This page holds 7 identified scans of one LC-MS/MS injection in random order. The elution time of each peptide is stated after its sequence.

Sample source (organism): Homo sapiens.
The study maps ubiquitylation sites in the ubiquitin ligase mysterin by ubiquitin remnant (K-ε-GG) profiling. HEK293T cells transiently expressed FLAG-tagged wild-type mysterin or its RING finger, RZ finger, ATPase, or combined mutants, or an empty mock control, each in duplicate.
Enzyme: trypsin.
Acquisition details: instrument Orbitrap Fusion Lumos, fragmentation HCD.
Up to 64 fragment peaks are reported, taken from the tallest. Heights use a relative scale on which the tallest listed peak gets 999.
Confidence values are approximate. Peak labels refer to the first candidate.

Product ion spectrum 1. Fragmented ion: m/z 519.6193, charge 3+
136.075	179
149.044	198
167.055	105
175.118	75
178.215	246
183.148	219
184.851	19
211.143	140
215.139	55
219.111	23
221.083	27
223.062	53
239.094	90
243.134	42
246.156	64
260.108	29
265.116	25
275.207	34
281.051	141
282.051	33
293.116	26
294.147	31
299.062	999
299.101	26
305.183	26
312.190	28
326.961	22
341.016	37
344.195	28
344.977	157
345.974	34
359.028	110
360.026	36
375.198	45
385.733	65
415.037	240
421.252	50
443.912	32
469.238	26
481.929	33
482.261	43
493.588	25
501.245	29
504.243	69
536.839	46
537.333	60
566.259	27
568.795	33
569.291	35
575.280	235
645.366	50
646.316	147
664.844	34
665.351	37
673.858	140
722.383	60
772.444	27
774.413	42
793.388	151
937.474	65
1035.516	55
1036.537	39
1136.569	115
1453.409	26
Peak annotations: y1 = 175.118, a2 = 183.148, b2 = 211.143, y2 = 246.156, internal PIT = 312.190, y3 = 375.198, y4 = 504.243, y9++ = 568.795, y5 = 575.280, y6 = 646.316, y11-H2O++ = 664.844, y11-NH3++ = 665.351, y11++ = 673.858, y12++ = 722.383, y7 = 793.388, y8 = 1035.516, y9 = 1136.569
Best match: LPPITK[+114.0429]FAAEEAR (very high)
RT (min): 63.2

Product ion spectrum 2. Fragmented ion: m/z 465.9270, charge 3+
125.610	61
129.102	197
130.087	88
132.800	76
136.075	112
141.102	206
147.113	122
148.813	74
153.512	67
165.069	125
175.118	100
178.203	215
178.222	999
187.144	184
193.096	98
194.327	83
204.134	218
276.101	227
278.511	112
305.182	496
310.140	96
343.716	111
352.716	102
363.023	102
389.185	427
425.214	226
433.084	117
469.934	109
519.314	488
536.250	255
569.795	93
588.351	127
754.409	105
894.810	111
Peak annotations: y1-H2O = 129.102, y1-NH3 = 130.087, y1 = 147.113, y2 = 204.134, b2 = 276.101, y3 = 305.182, b3 = 389.185, y5 = 519.314, b4 = 536.250
Best match: M[+15.9949]QIFVK[+114.0429]TLTGK (very high)
RT (min): 55.5

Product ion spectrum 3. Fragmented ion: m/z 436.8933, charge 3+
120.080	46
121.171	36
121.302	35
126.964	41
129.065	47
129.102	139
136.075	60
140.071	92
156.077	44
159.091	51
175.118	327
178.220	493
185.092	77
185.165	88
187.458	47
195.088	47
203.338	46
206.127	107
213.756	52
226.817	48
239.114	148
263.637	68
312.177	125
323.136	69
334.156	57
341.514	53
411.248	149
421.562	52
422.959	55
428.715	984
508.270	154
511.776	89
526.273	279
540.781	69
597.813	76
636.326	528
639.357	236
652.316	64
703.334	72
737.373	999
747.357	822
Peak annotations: y1 = 175.118, a2 = 185.092, y3++ = 206.127, y4++ = 263.637, y2 = 312.177, b3-H2O = 323.136, y3 = 411.248, y4-H2O = 508.270, y4 = 526.273, y5 = 639.357, b5-H2O = 652.316
Best match: [-17.0265]-QTQSK[+114.0429]IDVHR (very high)
RT (min): 39.5

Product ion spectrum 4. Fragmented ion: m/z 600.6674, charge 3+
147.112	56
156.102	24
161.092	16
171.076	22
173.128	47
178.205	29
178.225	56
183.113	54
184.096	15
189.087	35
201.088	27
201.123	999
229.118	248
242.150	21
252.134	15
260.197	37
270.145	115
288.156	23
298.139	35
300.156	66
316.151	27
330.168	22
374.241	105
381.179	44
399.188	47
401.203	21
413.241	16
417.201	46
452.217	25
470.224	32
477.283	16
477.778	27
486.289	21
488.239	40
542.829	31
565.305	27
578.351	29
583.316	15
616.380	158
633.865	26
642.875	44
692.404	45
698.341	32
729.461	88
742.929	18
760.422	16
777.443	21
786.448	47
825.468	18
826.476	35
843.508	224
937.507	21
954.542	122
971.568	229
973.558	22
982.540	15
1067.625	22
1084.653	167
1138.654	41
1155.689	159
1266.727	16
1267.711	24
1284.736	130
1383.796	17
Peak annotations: y1 = 147.112, internal ST-CO = 161.092, internal ST-H2O = 171.076, internal ST = 189.087, internal EA = 201.088, a2 = 201.123, b2 = 229.118, internal LQ = 242.150, y2 = 260.197, a3 = 288.156, b3-H2O = 298.139, internal VEA = 300.156, b3 = 316.151, internal TVE = 330.168, y3 = 374.241, b4-H2O = 399.188, internal TVEA = 401.203, internal VEAL = 413.241, b4 = 417.201, y7-NH3++ = 477.778, y7++ = 486.289, y8++ = 542.829, y9++ = 578.351, y4 = 616.380, y10-H2O++ = 633.865, y10++ = 642.875, y11++ = 692.404, b7-H2O = 698.341, y5 = 729.461, y12++ = 742.929, y13-H2O++ = 777.443, y13++ = 786.448, y6-NH3 = 826.476, y6 = 843.508, y7-NH3 = 954.542, y7 = 971.568, y8-NH3 = 1067.625, y8 = 1084.653, y9-NH3 = 1138.654, y9 = 1155.689, y10-H2O = 1266.727, y10-NH3 = 1267.711, y10 = 1284.736, y11 = 1383.796
Best match: DLSTVEALQNLK[+114.0429]NLK (very high)
RT (min): 79.1

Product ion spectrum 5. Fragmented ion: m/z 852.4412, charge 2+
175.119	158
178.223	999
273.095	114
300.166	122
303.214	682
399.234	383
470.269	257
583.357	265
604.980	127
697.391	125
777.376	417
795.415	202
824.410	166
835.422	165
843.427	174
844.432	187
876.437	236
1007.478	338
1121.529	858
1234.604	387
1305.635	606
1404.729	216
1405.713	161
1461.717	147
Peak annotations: y1 = 175.119, b2 = 300.166, y2 = 303.214, b3 = 399.234, b4 = 470.269, b5 = 583.357, b6 = 697.391, y6 = 777.376, prec-H2O++ = 843.427, y7 = 876.437, y8 = 1007.478, y9 = 1121.529, y10 = 1234.604, y11 = 1305.635, y12 = 1404.729, y13 = 1461.717
Best match: K[+114.0429]GVAINMVTEEDKR (very high)
RT (min): 46.6

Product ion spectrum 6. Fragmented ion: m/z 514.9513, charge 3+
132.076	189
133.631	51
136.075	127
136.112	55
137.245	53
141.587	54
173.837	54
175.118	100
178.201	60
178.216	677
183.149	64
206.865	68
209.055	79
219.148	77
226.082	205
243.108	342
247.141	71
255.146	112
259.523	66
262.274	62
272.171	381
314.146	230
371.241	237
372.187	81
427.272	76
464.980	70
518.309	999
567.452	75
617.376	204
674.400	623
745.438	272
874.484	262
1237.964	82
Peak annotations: y1 = 175.118, b2-NH3 = 226.082, b2 = 243.108, y2-NH3 = 255.146, y2 = 272.171, b3 = 314.146, y3 = 371.241, internal K[+114.0429]E = 372.187, y4 = 518.309, y5 = 617.376, y6 = 674.400, y7 = 745.438, y8 = 874.484
Best match: NQALK[+114.0429]EAGVFVPR (very high)
RT (min): 58.5

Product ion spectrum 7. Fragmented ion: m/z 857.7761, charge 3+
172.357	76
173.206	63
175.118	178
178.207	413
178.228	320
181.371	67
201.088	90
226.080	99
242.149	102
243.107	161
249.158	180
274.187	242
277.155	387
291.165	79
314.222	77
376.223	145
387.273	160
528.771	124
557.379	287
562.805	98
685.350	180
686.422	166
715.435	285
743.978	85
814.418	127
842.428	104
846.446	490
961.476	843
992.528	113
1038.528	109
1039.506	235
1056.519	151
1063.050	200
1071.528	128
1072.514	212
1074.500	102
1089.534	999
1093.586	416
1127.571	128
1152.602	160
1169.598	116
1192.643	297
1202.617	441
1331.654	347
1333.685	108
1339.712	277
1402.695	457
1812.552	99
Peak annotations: y1 = 175.118, internal AE = 201.088, b2-NH3 = 226.080, internal LQ = 242.149, b2 = 243.107, y2 = 274.187, y3 = 387.273, b8++ = 528.771, y5 = 557.379, b5 = 685.350, y6 = 686.422, b6 = 814.418, y7 = 846.446, y8 = 961.476, b8-H2O = 1038.528, b8-NH3 = 1039.506, b8 = 1056.519, y9-H2O = 1071.528, y9-NH3 = 1072.514, y9 = 1089.534, b9-NH3 = 1152.602, b9 = 1169.598, y10 = 1202.617, y11 = 1331.654, y12 = 1402.695
Best match: QNLSK[+114.0429]EELIAELQDC[+57.0215]EGLIVR (very high)
Probable co-eluting peptide: YIVFVTNYPLTISGK, 2+, precursor 857.97. Ions: b2 = 277.155, y3 = 291.165, b3 = 376.223, y7 = 715.435, y10 = 1093.586
RT (min): 87.7